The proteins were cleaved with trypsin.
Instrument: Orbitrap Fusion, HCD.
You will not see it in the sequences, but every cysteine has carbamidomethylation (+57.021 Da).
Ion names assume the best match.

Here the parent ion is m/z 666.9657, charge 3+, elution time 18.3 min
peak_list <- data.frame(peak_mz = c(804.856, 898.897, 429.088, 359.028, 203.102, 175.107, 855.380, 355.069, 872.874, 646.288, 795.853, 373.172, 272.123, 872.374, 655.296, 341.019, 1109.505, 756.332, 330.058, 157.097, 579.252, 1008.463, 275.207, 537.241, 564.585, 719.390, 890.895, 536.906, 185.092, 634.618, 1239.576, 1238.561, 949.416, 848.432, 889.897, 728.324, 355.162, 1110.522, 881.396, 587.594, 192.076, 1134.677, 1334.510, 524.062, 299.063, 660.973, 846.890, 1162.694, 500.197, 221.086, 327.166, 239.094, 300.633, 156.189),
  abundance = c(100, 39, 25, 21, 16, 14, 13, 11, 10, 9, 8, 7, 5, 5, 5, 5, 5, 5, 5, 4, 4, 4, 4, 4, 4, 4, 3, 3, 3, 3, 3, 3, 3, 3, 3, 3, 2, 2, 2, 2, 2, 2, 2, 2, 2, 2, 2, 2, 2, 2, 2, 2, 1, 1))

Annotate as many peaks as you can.
275.207: y(2) +KK | 719.390: y(6) | 848.432: y(7) +E | 1008.463: y(8) +C | 1109.505: y(9) +T | 1238.561: y(10) +E | 756.332: y(13) 2+ +GSE | 804.856: y(14) 2+ +P | 855.380: y(15) 2+ +T | 898.897: y(16) 2+ +S | 949.416: y(17) 2+ +T | 203.102: b(2) +TT | 795.853: y(14)-H2O 2+ | 889.897: y(16)-H2O 2+ | 185.092: b(2)-H2O | 272.123: b(3)-H2O | 373.172: b(4)-H2O | 872.374: b(9)-H2O | 175.107: a(2) | 500.197: internal-PGSEE

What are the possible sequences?
TTSTPGSEETCESDIEKK
Confidence: 99%
Other contenders: n/a

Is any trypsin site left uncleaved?
1, located after K17.

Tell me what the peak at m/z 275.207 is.
Assignment for m/z 275.207: y(2), i.e. the last 2 residues (KK), charge 1+.

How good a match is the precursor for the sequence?
Calc. m/z 666.9651, error +0.9 ppm.

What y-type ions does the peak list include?
y2, y6, y7, y8, y9, y10, y13, y14, y15, y16 and y17.